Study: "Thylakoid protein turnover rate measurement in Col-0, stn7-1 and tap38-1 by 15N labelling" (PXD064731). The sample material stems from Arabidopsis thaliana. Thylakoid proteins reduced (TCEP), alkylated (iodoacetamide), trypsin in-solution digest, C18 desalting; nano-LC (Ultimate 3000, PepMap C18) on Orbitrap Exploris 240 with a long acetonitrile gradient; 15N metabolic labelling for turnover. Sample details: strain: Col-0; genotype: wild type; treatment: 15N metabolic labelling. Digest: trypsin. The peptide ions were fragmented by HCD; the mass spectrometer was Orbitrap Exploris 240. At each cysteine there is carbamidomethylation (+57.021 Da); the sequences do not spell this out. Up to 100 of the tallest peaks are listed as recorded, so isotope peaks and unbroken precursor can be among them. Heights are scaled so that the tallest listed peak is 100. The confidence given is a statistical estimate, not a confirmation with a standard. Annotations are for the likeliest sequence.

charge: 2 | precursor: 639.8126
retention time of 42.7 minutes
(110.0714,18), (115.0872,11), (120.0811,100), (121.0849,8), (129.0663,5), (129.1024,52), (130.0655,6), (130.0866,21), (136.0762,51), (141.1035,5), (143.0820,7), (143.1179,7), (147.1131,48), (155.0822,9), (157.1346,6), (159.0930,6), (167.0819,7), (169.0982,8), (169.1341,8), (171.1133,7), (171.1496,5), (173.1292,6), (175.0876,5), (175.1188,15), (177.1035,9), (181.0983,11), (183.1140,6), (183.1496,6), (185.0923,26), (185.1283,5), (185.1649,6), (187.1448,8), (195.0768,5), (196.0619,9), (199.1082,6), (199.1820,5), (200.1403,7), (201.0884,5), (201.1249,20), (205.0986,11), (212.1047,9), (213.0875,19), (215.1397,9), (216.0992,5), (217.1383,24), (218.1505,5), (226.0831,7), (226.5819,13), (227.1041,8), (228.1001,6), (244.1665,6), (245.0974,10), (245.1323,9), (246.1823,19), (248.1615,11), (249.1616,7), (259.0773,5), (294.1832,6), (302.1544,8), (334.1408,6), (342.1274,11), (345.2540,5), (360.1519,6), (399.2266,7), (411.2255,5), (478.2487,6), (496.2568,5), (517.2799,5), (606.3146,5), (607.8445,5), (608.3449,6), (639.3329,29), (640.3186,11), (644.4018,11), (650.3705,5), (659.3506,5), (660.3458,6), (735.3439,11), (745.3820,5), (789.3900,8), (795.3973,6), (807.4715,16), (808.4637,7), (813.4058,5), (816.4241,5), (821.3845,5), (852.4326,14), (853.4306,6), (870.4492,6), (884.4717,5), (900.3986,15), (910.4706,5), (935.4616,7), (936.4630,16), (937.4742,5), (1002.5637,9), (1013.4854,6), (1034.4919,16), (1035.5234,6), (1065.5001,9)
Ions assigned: y1-H2O = 129.1024 | y1-NH3 = 130.0866 | y1 = 147.1131 | W immonium = 159.0930 | a2 = 217.1383 | b2 = 245.1323 | b3 = 302.1544 | y6 = 735.3439 | y9 = 1034.4919
Likeliest peptide: MLGLEWSNNSK (prob. 0.90)
Calculated monoisotopic mass: 1277.6074 Da
Intensity explained: 18%
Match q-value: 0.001